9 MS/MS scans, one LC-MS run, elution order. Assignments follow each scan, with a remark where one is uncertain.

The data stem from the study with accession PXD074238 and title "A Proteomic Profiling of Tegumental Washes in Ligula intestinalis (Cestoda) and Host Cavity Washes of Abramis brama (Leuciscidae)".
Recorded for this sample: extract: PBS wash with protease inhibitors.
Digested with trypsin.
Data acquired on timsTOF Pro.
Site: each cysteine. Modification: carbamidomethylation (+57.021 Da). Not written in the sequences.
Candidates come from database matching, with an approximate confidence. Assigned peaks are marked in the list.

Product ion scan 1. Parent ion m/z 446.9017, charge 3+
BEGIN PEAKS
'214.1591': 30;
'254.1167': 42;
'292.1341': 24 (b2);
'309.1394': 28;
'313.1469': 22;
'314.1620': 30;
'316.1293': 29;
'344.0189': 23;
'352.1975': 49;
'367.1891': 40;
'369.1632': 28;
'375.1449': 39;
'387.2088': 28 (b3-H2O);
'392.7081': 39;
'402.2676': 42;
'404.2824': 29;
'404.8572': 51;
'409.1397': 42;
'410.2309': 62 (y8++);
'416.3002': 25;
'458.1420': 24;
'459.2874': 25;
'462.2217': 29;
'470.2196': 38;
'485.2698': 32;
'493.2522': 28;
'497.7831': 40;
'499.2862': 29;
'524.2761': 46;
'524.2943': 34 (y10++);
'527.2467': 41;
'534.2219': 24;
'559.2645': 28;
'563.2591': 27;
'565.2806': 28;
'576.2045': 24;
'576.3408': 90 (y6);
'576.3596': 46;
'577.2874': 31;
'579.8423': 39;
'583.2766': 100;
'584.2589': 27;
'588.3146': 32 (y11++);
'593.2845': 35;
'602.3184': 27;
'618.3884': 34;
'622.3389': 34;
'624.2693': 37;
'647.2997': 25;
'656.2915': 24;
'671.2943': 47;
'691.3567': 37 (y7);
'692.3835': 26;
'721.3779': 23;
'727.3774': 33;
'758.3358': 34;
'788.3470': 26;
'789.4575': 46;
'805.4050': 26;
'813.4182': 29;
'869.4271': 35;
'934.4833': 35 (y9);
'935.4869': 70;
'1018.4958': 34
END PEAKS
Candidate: YQLDKDASISAK
Estimated confidence: 0.55
Alternative assignments: YQLDKDASLSAK (prob. 0.25)
Mass alone cannot separate the I and L versions.

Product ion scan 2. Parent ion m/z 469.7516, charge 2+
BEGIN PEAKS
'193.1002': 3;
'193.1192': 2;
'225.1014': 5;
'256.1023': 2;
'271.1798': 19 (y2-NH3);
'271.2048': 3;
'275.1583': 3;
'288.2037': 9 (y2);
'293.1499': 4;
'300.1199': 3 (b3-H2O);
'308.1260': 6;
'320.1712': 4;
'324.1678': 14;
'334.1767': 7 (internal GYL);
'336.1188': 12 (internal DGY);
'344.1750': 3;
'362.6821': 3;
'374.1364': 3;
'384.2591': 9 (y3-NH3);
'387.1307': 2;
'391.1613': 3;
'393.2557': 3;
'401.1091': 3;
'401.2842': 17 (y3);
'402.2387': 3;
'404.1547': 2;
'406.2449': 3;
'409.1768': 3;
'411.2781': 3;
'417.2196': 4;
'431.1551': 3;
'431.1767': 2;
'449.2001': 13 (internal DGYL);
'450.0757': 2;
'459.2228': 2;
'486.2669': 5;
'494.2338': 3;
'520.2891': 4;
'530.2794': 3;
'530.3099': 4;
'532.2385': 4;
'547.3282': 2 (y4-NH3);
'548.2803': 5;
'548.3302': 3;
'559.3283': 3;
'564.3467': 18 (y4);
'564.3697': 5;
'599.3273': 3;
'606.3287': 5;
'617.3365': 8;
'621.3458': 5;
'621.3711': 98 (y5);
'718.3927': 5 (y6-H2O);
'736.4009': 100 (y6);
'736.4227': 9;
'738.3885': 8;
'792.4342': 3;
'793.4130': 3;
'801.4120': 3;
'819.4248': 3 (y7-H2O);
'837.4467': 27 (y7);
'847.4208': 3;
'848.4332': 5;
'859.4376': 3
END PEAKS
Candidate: TTDGYLLR
Estimated confidence: 0.98
PTMs: none | Error: +1.9 ppm | Backbone bonds with an ion: 6 of 7

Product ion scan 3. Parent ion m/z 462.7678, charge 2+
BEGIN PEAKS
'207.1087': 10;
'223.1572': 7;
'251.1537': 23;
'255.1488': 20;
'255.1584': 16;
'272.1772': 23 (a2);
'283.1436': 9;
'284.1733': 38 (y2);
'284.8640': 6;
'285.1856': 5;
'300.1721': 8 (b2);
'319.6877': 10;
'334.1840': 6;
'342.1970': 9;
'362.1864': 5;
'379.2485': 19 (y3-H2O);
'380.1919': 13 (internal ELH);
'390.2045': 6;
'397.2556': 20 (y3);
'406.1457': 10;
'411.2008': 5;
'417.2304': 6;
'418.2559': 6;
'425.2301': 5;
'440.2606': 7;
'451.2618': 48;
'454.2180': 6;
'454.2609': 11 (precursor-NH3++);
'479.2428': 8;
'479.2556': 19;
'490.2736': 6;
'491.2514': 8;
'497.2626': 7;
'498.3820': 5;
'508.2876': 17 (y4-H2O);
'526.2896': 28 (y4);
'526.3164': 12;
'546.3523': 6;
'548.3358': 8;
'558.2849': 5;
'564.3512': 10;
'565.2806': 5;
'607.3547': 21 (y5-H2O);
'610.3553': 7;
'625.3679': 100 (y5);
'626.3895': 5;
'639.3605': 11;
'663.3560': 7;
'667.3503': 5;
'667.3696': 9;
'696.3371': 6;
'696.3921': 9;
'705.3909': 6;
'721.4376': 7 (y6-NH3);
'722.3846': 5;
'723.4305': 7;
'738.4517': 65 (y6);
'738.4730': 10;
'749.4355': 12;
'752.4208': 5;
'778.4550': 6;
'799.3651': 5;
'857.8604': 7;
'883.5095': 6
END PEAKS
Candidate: WLVELHK
Estimated confidence: 0.85
PTMs: none | Error: -2.0 ppm | Backbone bonds with an ion: 5 of 6

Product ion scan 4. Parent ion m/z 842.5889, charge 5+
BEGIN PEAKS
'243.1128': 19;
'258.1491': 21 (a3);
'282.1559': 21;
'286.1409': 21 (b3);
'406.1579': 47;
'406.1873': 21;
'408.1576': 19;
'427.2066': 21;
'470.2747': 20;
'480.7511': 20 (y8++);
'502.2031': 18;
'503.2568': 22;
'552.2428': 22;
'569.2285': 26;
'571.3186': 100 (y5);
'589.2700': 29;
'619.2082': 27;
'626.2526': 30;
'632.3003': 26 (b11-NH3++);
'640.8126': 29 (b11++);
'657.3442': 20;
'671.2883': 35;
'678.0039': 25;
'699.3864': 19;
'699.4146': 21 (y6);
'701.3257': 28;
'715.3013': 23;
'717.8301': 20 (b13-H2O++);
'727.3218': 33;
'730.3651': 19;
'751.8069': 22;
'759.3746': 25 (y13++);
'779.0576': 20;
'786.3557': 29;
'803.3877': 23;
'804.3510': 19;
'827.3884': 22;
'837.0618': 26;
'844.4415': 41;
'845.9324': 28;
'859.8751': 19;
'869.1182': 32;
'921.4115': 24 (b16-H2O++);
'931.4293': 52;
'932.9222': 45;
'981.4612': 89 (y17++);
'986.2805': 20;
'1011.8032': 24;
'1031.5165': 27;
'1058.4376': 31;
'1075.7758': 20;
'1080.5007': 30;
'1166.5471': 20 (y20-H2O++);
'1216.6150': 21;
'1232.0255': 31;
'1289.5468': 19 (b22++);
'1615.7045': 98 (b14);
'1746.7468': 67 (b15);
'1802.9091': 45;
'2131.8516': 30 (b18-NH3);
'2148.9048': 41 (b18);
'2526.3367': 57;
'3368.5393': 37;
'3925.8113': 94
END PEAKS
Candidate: IGDTWTRPHDTGDYMLECVCLGNGKGEWTCKPVAER
Estimated confidence: 0.90
PTMs: only the fixed ones | Error: +2.6 ppm | Backbone bonds with an ion: 11 of 35

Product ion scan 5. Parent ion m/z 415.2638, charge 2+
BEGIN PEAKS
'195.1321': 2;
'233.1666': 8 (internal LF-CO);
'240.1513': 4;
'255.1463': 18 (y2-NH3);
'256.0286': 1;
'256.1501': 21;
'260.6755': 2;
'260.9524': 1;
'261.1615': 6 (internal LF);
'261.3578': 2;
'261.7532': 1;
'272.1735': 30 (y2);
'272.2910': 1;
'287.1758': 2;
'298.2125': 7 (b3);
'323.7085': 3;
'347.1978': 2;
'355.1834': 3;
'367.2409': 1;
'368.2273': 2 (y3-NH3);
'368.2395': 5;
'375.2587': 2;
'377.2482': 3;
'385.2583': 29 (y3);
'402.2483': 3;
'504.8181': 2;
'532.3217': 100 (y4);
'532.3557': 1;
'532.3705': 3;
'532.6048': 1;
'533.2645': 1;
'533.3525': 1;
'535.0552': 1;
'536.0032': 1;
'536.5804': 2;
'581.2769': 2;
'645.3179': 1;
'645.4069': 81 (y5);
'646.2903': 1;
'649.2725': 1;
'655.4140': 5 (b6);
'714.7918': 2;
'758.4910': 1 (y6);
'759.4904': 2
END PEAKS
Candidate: ALLFIPR
Estimated confidence: 0.95
PTMs: none | Error: -11.0 ppm | Backbone bonds with an ion: 6 of 6

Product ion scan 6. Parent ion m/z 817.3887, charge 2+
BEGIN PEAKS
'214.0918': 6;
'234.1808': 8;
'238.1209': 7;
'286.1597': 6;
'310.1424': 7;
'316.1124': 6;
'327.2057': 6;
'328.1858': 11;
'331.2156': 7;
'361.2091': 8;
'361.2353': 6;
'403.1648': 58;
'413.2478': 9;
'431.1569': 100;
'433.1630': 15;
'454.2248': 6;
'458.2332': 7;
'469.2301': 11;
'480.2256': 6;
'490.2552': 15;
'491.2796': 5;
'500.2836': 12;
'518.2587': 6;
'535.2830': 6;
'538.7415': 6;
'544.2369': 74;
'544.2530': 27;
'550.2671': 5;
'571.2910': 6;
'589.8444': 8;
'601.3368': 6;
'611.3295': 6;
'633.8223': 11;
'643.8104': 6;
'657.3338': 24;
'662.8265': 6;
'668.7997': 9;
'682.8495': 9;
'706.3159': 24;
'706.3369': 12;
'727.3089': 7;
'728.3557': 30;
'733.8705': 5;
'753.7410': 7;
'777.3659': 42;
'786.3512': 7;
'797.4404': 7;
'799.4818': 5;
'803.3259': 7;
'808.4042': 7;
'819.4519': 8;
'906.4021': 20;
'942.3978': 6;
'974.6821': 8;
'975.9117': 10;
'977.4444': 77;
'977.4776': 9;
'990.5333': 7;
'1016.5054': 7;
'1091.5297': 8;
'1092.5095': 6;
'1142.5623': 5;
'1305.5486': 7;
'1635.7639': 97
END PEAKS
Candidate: unassigned

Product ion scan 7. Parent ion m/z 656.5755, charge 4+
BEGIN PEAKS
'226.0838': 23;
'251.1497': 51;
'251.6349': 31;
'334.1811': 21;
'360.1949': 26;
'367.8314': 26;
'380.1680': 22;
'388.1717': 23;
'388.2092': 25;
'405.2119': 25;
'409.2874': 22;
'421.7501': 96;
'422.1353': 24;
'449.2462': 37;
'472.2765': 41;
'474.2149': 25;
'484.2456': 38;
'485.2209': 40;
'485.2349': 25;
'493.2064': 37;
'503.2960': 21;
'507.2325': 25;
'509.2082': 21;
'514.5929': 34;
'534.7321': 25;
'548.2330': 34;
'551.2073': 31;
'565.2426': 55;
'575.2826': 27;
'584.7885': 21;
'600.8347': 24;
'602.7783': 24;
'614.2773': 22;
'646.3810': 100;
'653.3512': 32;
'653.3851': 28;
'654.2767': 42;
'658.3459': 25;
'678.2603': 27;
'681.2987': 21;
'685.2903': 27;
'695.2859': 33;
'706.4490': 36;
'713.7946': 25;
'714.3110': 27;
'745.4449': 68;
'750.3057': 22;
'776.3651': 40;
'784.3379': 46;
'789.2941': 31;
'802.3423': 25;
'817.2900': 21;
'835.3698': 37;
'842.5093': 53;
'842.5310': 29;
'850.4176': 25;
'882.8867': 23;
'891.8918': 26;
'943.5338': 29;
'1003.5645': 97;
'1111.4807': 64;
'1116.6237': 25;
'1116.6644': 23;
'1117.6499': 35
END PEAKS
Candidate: no peptide assigned

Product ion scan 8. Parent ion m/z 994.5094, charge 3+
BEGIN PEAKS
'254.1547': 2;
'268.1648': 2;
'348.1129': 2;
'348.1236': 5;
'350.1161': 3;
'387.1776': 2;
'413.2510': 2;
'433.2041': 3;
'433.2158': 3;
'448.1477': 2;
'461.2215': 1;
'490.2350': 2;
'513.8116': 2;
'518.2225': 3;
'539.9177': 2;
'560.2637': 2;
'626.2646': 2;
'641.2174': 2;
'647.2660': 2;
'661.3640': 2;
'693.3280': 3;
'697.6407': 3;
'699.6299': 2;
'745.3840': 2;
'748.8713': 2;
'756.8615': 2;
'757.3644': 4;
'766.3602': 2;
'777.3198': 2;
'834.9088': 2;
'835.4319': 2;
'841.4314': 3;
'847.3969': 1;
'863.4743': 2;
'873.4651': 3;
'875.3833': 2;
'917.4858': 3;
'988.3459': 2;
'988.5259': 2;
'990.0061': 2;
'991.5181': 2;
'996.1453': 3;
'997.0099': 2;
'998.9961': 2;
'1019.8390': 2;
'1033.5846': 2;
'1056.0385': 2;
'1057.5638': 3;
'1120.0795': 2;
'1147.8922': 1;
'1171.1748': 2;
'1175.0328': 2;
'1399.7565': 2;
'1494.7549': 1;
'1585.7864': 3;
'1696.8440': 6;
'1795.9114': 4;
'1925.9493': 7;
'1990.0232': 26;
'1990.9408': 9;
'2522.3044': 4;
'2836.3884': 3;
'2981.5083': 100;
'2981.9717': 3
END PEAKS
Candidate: unassigned

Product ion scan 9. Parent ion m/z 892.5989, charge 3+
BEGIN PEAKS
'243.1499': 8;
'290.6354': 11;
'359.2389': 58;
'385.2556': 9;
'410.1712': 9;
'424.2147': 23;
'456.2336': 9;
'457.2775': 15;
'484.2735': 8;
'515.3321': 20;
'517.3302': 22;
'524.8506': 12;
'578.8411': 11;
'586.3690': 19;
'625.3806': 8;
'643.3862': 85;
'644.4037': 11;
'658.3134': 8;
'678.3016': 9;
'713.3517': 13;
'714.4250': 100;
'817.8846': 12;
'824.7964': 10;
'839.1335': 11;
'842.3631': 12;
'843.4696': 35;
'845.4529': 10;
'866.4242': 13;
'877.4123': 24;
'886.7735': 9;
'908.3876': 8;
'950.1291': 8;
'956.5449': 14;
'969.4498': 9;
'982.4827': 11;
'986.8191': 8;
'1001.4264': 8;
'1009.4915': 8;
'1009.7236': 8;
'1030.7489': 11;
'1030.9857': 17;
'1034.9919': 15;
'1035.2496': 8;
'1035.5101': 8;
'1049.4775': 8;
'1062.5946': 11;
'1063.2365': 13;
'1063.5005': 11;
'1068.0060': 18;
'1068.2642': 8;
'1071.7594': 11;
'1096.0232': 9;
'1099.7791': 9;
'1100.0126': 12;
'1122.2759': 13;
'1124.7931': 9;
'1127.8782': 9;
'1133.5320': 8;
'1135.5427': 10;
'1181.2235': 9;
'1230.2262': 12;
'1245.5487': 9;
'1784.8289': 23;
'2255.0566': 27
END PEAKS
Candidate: not identified